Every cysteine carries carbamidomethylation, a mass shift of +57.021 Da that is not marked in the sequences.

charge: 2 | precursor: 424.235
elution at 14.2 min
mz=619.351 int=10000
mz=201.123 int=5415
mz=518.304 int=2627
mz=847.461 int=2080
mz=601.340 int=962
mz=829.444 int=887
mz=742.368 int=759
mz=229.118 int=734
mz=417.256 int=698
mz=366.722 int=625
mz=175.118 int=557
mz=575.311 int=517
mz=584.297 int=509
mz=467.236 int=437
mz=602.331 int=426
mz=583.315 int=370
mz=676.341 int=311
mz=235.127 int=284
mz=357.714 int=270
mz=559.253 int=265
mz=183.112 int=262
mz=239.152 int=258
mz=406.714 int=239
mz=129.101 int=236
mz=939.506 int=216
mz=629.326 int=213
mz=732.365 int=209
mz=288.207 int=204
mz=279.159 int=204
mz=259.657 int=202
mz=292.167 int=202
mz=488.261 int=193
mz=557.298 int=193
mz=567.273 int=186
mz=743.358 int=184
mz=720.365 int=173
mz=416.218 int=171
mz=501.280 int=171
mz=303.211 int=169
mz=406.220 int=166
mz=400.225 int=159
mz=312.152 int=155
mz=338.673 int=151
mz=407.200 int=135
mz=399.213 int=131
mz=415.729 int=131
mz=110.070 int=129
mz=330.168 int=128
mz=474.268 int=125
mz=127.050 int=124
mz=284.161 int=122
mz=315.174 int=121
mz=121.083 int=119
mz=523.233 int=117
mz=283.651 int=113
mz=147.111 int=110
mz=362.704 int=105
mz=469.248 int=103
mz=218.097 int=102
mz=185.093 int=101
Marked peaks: 175.118 [y1 +R] | 303.211 [y2 +K] | 417.256 [y3 +N] | 518.304 [y4 +T] | 259.657 [y4++] | 619.351 [y5 +T] | 366.722 [y6++ +L] | 229.118 [b2 +DL] | 330.168 [b3 +T] | 400.225 [y3-NH3] | 501.280 [y4-NH3] | 601.340 [y5-H2O] | 602.331 [y5-NH3] | 357.714 [y6-H2O++] | 312.152 [b3-H2O] | 201.123 [a2] | 847.461 [prec]
Interpretation: DLTTNKR
Est. probability: 0.99
PTMs: none; Monoisotopic mass: 846.4559 Da; Share of listed intensity explained: 72%; Backbone bonds with an ion: 6 of 6; From protein: Heat shock 70 kDa protein cognate 4 (Hsc70-4, P11147); Protein's organism: Drosophila melanogaster; Stretches of unproven order: none

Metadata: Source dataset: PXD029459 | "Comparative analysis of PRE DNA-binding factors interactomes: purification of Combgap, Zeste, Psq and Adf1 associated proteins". Sampled organism(s): Drosophila melanogaster. Experimental condition: strain: S2 cells; material: nuclear extract; extract: immunoprecipitation eluate. Digestion of the proteins employed trypsin. MS/MS acquired on Orbitrap Fusion Lumos.